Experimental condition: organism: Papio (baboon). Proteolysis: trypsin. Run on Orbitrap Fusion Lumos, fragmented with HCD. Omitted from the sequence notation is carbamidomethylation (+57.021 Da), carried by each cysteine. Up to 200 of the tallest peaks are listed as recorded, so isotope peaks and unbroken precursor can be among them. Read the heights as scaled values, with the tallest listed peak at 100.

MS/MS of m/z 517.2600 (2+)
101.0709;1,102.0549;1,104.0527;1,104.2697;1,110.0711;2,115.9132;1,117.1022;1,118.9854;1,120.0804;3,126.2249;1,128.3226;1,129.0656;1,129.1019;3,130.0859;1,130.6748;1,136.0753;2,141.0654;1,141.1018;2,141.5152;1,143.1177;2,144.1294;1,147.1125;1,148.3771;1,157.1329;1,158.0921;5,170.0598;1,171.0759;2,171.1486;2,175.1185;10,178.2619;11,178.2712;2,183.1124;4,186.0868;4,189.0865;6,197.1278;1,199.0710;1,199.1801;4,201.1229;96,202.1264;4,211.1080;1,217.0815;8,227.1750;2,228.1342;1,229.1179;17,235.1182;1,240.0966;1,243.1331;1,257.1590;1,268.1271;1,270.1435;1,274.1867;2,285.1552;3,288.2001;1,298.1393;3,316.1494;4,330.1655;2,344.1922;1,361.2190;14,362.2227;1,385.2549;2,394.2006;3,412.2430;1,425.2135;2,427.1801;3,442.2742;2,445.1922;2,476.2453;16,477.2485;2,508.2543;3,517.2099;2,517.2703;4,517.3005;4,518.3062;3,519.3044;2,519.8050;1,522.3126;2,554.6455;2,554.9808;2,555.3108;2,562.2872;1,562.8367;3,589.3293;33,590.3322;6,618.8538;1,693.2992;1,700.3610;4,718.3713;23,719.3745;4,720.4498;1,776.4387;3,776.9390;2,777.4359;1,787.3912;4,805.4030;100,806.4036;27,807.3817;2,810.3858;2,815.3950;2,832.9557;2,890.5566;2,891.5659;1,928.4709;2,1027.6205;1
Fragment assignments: {"175.12": "y1", "274.19": "y2", "361.22": "y3", "476.25": "y4", "589.33": "y5", "718.37": "y6", "805.40": "y7", "229.12": "b2", "316.15": "b3", "445.19": "b4", "158.09": "y1-NH3", "257.16": "y2-NH3", "344.19": "y3-NH3", "700.36": "y6-H2O", "787.39": "y7-H2O", "394.20": "y7-H2O++", "211.11": "b2-H2O", "298.14": "b3-H2O", "427.18": "b4-H2O", "201.12": "a2", "508.25": "p-H2O++", "189.09": "int. SE-CO", "199.07": "int. SE-H2O", "217.08": "int. SE", "243.13": "int. EL", "330.17": "int. LSE", "102.05": "imm E", "202.13": "a2 iso1", "362.22": "y3 iso1", "477.25": "y4 iso1", "590.33": "y5 iso1", "719.37": "y6 iso1", "806.40": "y7 iso1"}
Top hit: DLSELDSVR
Confidence: confident, 99%
Next best: none close
Mods: none
Chemical formula: C42H72N12O18
Calculated monoisotopic mass: 1032.5088 Da
Precursor error: -3.2 ppm
Explained intensity: 76%
Backbone bonds with an ion: 7 of 8
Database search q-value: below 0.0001
Protein match: Plectin (PLEC, A0A8I5N612)
Observed mass: 1032.505 Da
Residues the ladder does not order: D1-L2